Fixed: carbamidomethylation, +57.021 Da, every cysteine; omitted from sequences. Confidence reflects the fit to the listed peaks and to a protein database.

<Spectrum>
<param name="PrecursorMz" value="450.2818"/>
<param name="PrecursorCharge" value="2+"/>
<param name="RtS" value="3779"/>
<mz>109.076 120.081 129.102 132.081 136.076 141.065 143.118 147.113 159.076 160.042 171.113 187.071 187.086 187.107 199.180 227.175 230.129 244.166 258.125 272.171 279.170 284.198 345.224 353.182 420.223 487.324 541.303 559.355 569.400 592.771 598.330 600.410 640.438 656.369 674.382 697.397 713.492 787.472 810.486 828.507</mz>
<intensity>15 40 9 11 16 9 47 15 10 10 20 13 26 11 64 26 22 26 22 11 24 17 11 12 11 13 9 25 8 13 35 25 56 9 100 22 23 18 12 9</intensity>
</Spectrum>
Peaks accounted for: 147.113 [y1]; 487.324 [y4]; 244.166 [y4(2+)]; 600.410 [y5]; 713.492 [y6]; 187.071 [b2]; 541.303 [b5]; 129.102 [y1-H2O]; 159.076 [a2]
Peptide call: ADLLQLVK
Probability correct: 0.99
Elemental formula: C41H74N10O12; Precursor error: +0.3 ppm; Explained intensity: 16%; Bonds covered: 5 of 7; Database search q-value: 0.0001; Precursor neutral mass: 898.549 Da; Termini: one end was not made by the enzyme

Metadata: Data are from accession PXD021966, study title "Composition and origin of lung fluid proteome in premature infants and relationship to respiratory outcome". The sample derives from Homo sapiens. Sample details: material: tracheal aspirate; clinical group: intubated premature infant with lung injury. Digestion protease: trypsin. Precursors were fragmented using HCD; instrument: Q Exactive.